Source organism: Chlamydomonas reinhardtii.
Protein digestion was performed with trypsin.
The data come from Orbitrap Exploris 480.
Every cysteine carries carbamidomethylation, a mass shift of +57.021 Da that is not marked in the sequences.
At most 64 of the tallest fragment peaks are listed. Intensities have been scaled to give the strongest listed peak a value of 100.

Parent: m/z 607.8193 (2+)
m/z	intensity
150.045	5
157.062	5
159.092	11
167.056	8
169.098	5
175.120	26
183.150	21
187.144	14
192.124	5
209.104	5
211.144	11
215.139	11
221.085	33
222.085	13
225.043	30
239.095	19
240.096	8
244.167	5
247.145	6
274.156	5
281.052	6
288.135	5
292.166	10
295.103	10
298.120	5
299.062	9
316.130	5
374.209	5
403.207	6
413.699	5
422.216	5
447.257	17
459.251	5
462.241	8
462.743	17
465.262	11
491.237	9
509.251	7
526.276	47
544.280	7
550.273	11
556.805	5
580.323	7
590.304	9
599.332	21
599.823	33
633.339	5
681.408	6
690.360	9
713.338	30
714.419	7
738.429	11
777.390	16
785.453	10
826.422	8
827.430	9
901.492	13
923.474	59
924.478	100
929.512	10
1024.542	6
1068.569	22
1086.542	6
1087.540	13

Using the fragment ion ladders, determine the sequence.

The precursor, m/z 607.8193 with charge state 2+, has neutral mass 1213.624 Da.

y ions in order from the C-terminus, measured from water plus a proton (19.018):
y1 175.120: +156.102 = R
y ion 403.207: +228.087 = a gap that could be M + P, or N + N
y ion 550.273: +147.066 = F
y ion 713.338: +163.065 = Y
y ion 826.422: +113.084 = L/I
y ion 923.474: +97.052 = P
y ion 1086.542: +163.068 = Y
From the last y ion to the whole peptide (MH+): 128.09 = K

The steps fix KYPLYF[228.087]R, where a mass stands for residues that they leave open. Read L as L or I.

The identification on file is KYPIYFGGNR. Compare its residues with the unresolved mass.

GGN weighs 228.086, for the gap of 228.087.
Its calculated mass is 1213.624 Da, and the precursor gives 1213.624.

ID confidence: near certain, 99%
Ion assignments:
923.474  y8+
713.338  y6+
175.120  y1+
550.273  y5+
292.166  b2+
826.422  y7+
462.241  y8++
1086.542  y9+
403.207  y4+
274.156  b2-H2O+